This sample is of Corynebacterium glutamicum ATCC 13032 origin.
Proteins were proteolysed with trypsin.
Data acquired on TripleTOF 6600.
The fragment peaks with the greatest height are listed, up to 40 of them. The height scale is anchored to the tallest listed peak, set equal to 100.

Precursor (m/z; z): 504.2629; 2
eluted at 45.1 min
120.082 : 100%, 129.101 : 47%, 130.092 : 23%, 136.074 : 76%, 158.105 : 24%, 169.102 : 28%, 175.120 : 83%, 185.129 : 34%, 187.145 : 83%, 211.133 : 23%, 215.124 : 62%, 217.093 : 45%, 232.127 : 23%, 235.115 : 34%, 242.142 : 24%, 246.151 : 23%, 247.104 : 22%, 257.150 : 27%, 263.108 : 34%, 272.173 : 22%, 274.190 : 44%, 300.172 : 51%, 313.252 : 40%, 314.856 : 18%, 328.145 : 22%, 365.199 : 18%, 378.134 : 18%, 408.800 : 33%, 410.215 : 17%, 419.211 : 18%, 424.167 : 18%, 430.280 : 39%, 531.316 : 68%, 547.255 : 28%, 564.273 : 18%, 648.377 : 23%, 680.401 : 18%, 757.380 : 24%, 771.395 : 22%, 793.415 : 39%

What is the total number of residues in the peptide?
Residues: 9.

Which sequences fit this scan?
{"VDFDTIAAR": "95%"}

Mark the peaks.
120.082: imm F
175.120: y1
300.172: y3-NH3
430.280: y4
531.316: y5
793.415: y7

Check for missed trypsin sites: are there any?
There are none.

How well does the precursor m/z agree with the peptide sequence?
That is an error of +2.9 ppm, since the calculated m/z is 504.2615.